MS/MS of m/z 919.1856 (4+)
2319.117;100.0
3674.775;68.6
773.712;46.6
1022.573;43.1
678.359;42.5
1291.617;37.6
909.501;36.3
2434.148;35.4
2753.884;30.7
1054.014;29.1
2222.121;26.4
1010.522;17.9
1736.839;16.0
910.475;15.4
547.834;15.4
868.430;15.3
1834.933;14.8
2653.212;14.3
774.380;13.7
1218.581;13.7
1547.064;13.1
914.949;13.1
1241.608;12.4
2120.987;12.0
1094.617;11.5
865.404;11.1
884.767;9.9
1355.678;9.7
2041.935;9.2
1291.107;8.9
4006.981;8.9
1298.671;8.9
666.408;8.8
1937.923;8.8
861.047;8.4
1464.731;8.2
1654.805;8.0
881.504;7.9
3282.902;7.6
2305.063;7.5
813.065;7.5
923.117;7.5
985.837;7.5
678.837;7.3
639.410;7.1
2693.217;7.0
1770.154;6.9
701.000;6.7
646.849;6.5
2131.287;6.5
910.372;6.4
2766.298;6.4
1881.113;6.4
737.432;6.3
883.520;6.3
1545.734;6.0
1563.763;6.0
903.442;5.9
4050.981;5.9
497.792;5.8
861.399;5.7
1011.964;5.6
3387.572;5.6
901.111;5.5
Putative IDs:
#1 ILRDPAGWLAM(ox)DPDSGQVTAVGTLDREDEQFVR 90%
Modified residues: oxidation on M11
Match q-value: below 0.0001
Protein match: Cadherin-3 (CDH3, P22223)
Species: Homo sapiens
Precursor neutral mass: 3672.713 Da
Ion assignments:
2319.117;100.0 "y21"
3674.775;68.6 "unassigned"
773.712;46.6 "y21^3"
1022.573;43.1 "b9"
678.359;42.5 "y5"
1291.617;37.6 "unassigned"
909.501;36.3 "b8"
2434.148;35.4 "y22"
2753.884;30.7 "unassigned"
1054.014;29.1 "y19^2"
2222.121;26.4 "unassigned"
1010.522;17.9 "y18^2"
1736.839;16.0 "unassigned"
910.475;15.4 "unassigned"
547.834;15.4 "unassigned"
868.430;15.3 "y15^2"
1834.933;14.8 "y16"
2653.212;14.3 "unassigned"
774.380;13.7 "unassigned"
1218.581;13.7 "unassigned"
1547.064;13.1 "unassigned"
914.949;13.1 "p-17^4"
1241.608;12.4 "unassigned"
2120.987;12.0 "unassigned"
1094.617;11.5 "unassigned"
865.404;11.1 "unassigned"
884.767;9.9 "unassigned"
1355.678;9.7 "b12"
2041.935;9.2 "unassigned"
1291.107;8.9 "y23^2"
4006.981;8.9 "unassigned"
1298.671;8.9 "unassigned"
666.408;8.8 "unassigned"
1937.923;8.8 "unassigned"
861.047;8.4 "unassigned"
1464.731;8.2 "y12"
1654.805;8.0 "b15"
881.504;7.9 "a8"
3282.902;7.6 "unassigned"
2305.063;7.5 "unassigned"
813.065;7.5 "unassigned"
923.117;7.5 "unassigned"
985.837;7.5 "unassigned"
678.837;7.3 "unassigned"
639.410;7.1 "unassigned"
2693.217;7.0 "unassigned"
1770.154;6.9 "unassigned"
701.000;6.7 "unassigned"
646.849;6.5 "unassigned"
2131.287;6.5 "unassigned"
910.372;6.4 "unassigned"
2766.298;6.4 "unassigned"
1881.113;6.4 "unassigned"
737.432;6.3 "unassigned"
883.520;6.3 "unassigned"
1545.734;6.0 "unassigned"
1563.763;6.0 "y13"
903.442;5.9 "unassigned"
4050.981;5.9 "unassigned"
497.792;5.8 "unassigned"
861.399;5.7 "unassigned"
1011.964;5.6 "b19-17^2"
3387.572;5.6 "unassigned"
901.111;5.5 "unassigned"

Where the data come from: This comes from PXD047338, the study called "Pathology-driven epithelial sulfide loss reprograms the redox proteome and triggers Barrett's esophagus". Source species: Homo sapiens. The peptides result from digestion with trypsin. These spectra were measured on timsTOF Pro 2.